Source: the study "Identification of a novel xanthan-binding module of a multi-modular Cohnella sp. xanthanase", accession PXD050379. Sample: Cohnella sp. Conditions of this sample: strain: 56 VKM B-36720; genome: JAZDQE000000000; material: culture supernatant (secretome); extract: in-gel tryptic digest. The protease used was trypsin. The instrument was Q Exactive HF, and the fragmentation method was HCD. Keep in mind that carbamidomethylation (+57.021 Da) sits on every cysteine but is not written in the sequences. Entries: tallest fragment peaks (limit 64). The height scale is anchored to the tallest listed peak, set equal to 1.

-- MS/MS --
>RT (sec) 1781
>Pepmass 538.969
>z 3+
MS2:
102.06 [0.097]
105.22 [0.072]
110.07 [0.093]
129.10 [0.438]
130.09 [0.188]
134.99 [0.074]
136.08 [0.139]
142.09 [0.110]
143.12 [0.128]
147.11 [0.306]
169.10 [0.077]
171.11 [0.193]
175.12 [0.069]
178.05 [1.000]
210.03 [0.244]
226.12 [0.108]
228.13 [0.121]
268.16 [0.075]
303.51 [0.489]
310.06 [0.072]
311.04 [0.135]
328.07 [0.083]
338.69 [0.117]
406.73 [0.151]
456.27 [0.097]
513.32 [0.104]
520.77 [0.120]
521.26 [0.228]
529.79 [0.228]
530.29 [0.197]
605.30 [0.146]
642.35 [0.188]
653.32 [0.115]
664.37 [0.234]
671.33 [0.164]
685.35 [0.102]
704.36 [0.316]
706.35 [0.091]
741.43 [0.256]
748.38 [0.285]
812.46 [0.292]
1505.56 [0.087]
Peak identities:
147.11  y1 +K
642.35  y5
741.43  y6 +V
812.46  y7 +A
406.73  y7^2
456.27  y8^2 +V
605.30  b5
704.36  b6 +V
129.10  y1-18
130.09  y1-17
102.06  immonium E
110.07  immonium H
Candidates: {"M[+15.9949]DKTIVVAVETHKK": 0.99}
PTMs: oxidation on M1 | Formula: C70H123N19O22S | From protein: Small ribosomal subunit protein uS17 (rpsQ, A0ABT6T992) | Location: 19-32 | Residues the ladder does not order: M1-I5, E10-K13